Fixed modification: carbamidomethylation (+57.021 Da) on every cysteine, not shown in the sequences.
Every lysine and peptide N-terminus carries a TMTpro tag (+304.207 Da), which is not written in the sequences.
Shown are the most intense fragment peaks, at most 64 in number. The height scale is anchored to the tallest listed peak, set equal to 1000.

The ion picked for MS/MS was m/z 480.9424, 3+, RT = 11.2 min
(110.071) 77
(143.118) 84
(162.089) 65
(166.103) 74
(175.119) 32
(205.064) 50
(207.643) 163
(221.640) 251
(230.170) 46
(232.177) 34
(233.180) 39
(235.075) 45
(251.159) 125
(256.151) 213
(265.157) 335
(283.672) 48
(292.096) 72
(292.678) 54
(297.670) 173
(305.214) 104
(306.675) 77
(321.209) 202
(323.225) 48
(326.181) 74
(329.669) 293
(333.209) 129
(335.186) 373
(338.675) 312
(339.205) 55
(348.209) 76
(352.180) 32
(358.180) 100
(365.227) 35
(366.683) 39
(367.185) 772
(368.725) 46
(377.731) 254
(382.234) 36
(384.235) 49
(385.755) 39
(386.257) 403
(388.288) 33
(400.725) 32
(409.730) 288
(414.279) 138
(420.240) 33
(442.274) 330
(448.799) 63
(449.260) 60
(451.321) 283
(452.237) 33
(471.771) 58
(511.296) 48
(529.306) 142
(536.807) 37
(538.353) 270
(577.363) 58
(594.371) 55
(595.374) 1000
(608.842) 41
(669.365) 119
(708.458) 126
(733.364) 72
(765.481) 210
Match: HSM[+15.9949]GLGSK, probability 0.99
Mods: oxidation on M3; Calculated monoisotopic mass: 1439.8052 Da; Explained intensity: 60%; Bond coverage: 7 of 7; Stretches of unproven order: none
Fragment matches: {"imm H": 110.071, "int. M[+15.9949]G": 205.064, "b1 2+": 221.640, "int. SM[+15.9949]": 235.075, "b2-H2O 2+": 256.151, "b2 2+": 265.157, "int. SM[+15.9949]G": 292.096, "intact tag": 305.214, "b3-H2O 2+": 329.669, "b3 2+": 338.675, "b4-H2O 2+": 358.180, "b4 2+": 367.185, "a1": 414.279, "b1": 442.274, "y1": 451.321, "b6 2+": 452.237, "b2-H2O": 511.296, "b2": 529.306, "y2": 538.353, "y3-H2O": 577.363, "y3": 595.374, "b4-CH4SO": 669.365, "y4": 708.458, "b4": 733.364, "y5": 765.481}

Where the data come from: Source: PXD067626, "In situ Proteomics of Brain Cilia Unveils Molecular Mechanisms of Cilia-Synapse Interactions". The sample was sourced from Mus musculus. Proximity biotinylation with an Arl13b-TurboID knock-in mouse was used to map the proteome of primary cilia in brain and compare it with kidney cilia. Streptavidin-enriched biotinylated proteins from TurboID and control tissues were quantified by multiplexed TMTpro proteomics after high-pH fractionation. Recorded for this sample: extract: streptavidin-enriched biotinylated proteins; fraction: fraction 1. Digestion was done with trypsin. Fragmentation: HCD.